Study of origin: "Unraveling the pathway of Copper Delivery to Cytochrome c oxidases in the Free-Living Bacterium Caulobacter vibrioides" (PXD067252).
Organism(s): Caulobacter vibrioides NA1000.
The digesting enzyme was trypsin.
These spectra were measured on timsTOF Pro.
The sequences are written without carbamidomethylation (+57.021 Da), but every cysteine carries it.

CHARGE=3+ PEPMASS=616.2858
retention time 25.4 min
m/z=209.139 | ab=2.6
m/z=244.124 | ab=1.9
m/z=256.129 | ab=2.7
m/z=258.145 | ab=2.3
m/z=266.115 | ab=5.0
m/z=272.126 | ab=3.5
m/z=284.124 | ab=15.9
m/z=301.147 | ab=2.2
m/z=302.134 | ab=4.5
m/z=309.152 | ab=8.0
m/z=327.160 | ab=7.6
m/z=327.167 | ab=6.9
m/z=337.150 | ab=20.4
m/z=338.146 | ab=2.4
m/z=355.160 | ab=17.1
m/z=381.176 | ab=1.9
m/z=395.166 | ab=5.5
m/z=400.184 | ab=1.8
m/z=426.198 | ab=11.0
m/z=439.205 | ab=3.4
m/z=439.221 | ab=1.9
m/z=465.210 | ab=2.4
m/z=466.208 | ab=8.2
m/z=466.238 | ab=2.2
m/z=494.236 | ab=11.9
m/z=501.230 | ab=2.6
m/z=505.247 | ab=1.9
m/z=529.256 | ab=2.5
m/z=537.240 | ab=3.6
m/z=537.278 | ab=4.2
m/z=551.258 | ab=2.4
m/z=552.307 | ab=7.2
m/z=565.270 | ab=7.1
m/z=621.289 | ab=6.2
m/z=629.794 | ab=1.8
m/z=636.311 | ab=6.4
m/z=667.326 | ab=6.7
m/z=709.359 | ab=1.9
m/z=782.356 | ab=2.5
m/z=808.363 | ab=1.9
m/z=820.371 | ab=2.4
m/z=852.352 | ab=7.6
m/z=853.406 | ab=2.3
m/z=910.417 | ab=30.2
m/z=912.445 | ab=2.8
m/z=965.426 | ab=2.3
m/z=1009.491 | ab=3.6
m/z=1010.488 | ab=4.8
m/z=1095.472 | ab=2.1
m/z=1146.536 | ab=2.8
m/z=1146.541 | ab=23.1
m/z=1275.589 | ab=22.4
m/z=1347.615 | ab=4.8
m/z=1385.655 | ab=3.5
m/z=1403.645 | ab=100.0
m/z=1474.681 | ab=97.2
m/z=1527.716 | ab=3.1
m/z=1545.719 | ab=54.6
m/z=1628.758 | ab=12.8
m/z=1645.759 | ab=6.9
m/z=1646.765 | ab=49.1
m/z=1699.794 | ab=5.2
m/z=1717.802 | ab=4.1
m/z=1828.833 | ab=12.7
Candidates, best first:
#1 EATAAGAEHVGADDLYEK	almost certain
Molecular formula: C78H119N21O31
Theoretical neutral mass: 1845.8381 Da
Precursor error: -1.4 ppm
Matched intensity: 74%
Bonds covered: 15 of 17
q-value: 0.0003
Source protein: Large ribosomal subunit protein uL1 (rplA, B8H0P3)
Position in protein: 84-101
Termini: one end was not made by the enzyme
Assignments:
- y2-18, 258.145
- b3-18, 284.124
- b3, 302.134
- int(AEH), 338.146
- b4-18, 355.160
- int(GAEH), 395.166
- b5-18, 426.198
- y3, 439.221
- b6, 501.230
- y9^2, 505.247
- y4, 552.307
- y10-17^2, 565.270
- y5, 667.326
- y6, 782.356
- b9-18, 820.371
- y7, 853.406
- y8, 910.417
- y9, 1009.491
- y10, 1146.541
- y11, 1275.589
- y13, 1403.645
- y14, 1474.681
- y15-18, 1527.716
- y15, 1545.719
- y16-18, 1628.758
- y16, 1646.765
- y17-18, 1699.794
- y17, 1717.802